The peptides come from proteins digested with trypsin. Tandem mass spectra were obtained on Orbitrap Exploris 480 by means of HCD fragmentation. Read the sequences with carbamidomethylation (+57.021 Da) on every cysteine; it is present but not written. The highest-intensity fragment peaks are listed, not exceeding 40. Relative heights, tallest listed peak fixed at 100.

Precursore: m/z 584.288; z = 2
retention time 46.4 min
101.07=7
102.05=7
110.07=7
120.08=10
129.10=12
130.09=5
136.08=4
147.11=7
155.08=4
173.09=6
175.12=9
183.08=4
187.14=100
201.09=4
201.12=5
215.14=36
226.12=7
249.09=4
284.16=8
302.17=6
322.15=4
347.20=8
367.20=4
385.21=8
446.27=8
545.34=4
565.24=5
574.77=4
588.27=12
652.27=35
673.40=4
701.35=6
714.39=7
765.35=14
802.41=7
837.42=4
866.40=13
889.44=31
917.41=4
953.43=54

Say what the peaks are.
102.05 -> immonium E | 175.12 -> y1 | 187.14 -> a2 | 201.12 -> internal LS | 215.14 -> b2 | 284.16 -> b3-18 | 302.17 -> b3 | 322.15 -> y2 | 385.21 -> b4-18 | 565.24 -> y4 | 588.27 -> y5-64 | 652.27 -> y5 | 701.35 -> y6-64 | 765.35 -> y6 | 802.41 -> y7-64 | 866.40 -> y7 | 889.44 -> y8-64 | 953.43 -> y8

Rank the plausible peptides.
TLSTISNEM[+15.9949]R (99%)

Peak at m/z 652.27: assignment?
m/z 652.27 is due to y5, that is, the last 5 residues (SNEMR), charge 1+.

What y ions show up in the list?
y1, y2, y4, y5, y6, y7 and y8.

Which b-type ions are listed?
b2 and b3.

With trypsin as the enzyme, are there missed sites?
No.